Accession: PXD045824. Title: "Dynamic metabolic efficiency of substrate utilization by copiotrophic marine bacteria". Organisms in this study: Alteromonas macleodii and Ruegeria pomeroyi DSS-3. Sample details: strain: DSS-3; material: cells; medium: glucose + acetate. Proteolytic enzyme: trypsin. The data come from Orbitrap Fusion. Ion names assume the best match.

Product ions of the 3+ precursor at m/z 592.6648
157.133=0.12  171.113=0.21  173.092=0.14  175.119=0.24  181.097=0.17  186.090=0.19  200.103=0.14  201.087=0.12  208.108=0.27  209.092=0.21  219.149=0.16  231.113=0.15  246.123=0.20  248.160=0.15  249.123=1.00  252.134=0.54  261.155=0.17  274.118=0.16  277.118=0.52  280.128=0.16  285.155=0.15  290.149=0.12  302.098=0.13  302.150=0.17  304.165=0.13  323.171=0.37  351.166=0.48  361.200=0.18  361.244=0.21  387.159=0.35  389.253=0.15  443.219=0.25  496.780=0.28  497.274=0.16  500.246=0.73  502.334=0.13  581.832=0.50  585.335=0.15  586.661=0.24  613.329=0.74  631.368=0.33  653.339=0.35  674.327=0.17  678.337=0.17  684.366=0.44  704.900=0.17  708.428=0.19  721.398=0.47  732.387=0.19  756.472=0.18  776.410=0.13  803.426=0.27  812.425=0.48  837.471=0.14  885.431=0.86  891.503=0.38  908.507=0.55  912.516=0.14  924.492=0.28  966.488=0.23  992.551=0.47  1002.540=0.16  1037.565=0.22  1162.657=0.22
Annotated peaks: [(175.119, "y1"), (721.398, "y6"), (361.200, "y6²⁺"), (891.503, "y8"), (992.551, "y9"), (496.780, "y9²⁺"), (1162.657, "y11"), (581.832, "y11²⁺"), (631.368, "y12²⁺"), (704.900, "y13²⁺"), (208.108, "b2-H2O"), (209.092, "b2-NH3"), (280.128, "b3-NH3"), (351.166, "b4-NH3"), (653.339, "b7-H2O"), (924.492, "b10-H2O"), (586.661, "prec-H2O³⁺"), (290.149, "AAF internal"), (304.165, "FVG internal")]
Top candidate: QPAAFVGITGIKPTYGR
ID confidence: 0.90
Mods: none; Monoisotopic mass: 1774.9730 Da; Intensity explained: 31%; Bonds covered: 7 of 16; From protein: Glutamyl-tRNA(Gln) amidotransferase subunit A (gatA, Q5LP80); Location: 186-202; Order not fixed by the main ion series: Q1-A4, G7-I8, G10-I11, K12-G16
Probable second peptide in the scan: RDDLIAQYADDLKNK (3+, m/z 593.31): y2 261.155, b3 387.159, y3 389.253, b4 500.246, y4 502.334, b5 613.329, b6 684.366, y6 732.387, y7 803.426, b7 812.425, y8 966.488